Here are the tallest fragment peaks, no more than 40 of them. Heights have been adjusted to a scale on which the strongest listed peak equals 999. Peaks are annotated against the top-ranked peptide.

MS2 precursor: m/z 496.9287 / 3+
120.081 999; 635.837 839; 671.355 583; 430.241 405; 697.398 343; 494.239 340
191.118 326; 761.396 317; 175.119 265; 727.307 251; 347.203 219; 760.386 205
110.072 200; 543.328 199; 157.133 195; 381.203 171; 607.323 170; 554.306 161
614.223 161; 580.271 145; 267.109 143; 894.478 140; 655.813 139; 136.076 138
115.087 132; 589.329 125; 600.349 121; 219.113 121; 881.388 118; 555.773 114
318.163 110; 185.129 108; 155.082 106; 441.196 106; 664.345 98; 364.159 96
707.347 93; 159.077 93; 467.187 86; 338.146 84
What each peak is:
175.119 → y1 +R
589.329 → y5
894.478 → y8 +PAH
554.306 → y10^2 +GR
635.837 → y11^2 +Y
671.355 → y12^2 +A
219.113 → b2 +FA
494.239 → b9^2
191.118 → a2
110.072 → Imm-H
120.081 → Imm-F
136.076 → Imm-Y
Candidates, best first:
#1 FAYGRPAHSEVVR (99%)
Modified residues: none
Elemental formula: C67H101N21O18
Calculated monoisotopic mass: 1487.7633 Da
Error: +0.6 ppm
Bonds covered: 7 of 12
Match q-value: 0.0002
Protein: Monooxygenase (FRAAL2173, Q0RNR4)
Location: 198-210
Observed mass: 1487.764 Da
Likely co-fragmented peptide: LAEHEM(ox)PGLM(ox)ATR, charge 3, m/z 496.57; its peaks: b2 185.129, y3 347.203, b5 580.271, y5 607.323, y6 664.345, b6 727.307, y7 761.396, b8 881.388

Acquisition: The sample derives from Frankia alni ACN14a. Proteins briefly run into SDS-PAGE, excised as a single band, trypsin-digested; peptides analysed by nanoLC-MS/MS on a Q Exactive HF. Sample details: strain: ACN14a. Proteins were cut into peptides with trypsin.